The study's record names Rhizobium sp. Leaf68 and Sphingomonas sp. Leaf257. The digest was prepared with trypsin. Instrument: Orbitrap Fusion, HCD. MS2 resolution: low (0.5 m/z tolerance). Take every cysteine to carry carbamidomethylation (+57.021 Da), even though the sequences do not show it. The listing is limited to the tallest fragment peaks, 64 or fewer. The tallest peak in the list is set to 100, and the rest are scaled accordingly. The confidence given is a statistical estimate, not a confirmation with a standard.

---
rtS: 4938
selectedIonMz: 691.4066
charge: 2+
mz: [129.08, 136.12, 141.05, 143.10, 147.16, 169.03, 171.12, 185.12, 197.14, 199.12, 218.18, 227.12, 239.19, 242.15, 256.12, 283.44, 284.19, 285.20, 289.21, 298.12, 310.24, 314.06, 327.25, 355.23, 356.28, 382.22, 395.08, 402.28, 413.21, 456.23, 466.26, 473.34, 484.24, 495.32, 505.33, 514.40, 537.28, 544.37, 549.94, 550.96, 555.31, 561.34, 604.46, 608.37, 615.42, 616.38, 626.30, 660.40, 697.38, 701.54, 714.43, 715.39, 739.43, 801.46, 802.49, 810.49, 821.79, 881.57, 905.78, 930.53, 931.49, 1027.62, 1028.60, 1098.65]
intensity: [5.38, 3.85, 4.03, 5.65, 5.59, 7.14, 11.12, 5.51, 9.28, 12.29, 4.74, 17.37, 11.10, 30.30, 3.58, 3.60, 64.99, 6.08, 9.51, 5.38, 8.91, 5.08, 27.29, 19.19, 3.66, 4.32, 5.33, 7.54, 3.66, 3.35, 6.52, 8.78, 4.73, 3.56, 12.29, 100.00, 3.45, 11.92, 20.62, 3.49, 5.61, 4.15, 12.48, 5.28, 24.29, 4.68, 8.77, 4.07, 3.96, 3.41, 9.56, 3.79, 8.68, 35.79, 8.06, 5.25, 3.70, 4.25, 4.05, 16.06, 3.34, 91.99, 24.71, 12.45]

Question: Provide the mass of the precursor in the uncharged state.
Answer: From (m/z − 1.00728) × 2 we get 1380.799 Da.

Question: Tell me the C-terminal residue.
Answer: K = lysine.

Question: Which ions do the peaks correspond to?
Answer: y11(2+) 514.40 | y11 1027.62 | b3 284.19 | y9 801.46 | a4 327.25 | y11 13C 1028.60 | y7 615.42 | y12(2+) 549.94 | b4 355.23 | y10 930.53 | y12 1098.65 | y11-H2O(2+) 505.33 | y6 544.37 | b2 171.12 | y8 714.43 | y3 289.21 | y5 473.34 | a8 739.43 | y9 13C 802.49 | y4 402.28 | a2 143.10 | y1 147.16 | y1-H2O 129.08 | a9 810.49 | y2 218.18 | y7 13C 616.38 | a10 881.57 | y8-NH3 697.38 | y8 13C 715.39 | b4 13C 356.28 | a3 256.12 | y5-NH3 456.23 | y10 13C 931.49

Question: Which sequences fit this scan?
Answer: LGIAPESVAAAIAAK
Conf.: almost certain, 99%